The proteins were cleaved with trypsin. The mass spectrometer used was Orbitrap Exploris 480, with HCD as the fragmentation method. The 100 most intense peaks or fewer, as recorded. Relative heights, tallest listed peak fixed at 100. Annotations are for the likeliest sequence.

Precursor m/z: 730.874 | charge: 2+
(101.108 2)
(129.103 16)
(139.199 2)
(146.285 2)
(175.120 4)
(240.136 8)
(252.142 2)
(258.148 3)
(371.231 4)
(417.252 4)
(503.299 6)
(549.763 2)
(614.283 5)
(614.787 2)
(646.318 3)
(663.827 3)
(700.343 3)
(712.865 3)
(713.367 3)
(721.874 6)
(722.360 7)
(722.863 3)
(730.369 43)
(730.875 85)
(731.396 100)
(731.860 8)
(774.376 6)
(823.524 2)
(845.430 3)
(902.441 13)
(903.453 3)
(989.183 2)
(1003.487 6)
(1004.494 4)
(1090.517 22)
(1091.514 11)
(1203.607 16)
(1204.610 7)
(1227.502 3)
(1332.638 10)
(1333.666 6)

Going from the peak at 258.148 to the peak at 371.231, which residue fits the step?
The distance between the peaks is 113.083, which fits the residue mass of leucine or isoleucine (L/I), 113.084.

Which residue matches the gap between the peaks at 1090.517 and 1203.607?
The gap is 113.090, which matches leucine or isoleucine (L/I), residue mass 113.084.

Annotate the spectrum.
y1 +R (175.120), y3 +LE (417.252), y5 +ND (646.318), y6 +Q (774.376), y7 +A (845.430), y8 +G (902.441), y9 +T (1003.487), y10 +S (1090.517), y11 +I (1203.607), y12 +E (1332.638), b2 +KE (258.148), b3 +I (371.231), b2-H2O (240.136), a1 (101.108), precursor-H2O++ (721.874), precursor-NH3++ (722.360), precursor++ (730.875), precursor-NH3++ isotope (722.863), y9 isotope (1004.494), y10 isotope (1091.514), y11 isotope (1204.610)

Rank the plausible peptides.
1) KEISTGAQNDLER 99%

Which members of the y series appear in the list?
y1, y3, y5, y6, y7, y8, y9, y10, y11 and y12.

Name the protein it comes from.
ATP-dependent zinc metalloprotease FtsH (hflB, A0A6N7IT47, Desulfofundulus thermobenzoicus), residues 487 to 499 (not unique: other genes encoding it, 1).